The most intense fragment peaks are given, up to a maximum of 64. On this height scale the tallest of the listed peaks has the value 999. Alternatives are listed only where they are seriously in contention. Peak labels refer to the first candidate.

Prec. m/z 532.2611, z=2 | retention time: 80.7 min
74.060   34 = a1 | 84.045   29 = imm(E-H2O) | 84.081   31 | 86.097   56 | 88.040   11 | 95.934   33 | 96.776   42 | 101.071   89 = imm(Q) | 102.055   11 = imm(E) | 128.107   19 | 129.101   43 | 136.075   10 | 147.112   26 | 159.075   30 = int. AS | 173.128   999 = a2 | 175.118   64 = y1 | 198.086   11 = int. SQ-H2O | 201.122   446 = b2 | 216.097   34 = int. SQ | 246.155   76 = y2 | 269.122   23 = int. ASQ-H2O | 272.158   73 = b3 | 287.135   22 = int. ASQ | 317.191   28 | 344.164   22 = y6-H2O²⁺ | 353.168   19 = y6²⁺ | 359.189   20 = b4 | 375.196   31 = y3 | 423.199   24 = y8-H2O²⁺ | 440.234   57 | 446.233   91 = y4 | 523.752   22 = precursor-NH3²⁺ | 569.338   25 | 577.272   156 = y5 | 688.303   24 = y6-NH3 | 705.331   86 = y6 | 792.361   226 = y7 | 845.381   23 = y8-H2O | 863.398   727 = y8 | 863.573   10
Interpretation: TVASQMAEAR - secure
Calculated monoisotopic mass: 1062.5128 Da
Intensity explained: 90%
Residues whose order the peaks leave open: T1-V2

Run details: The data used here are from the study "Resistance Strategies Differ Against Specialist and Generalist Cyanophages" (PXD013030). Sample conditions: organism: Synechococcus; treatment: cyanophage infection. The protease used was trypsin. The mass spectrometer used was Q Exactive, with HCD as the fragmentation method.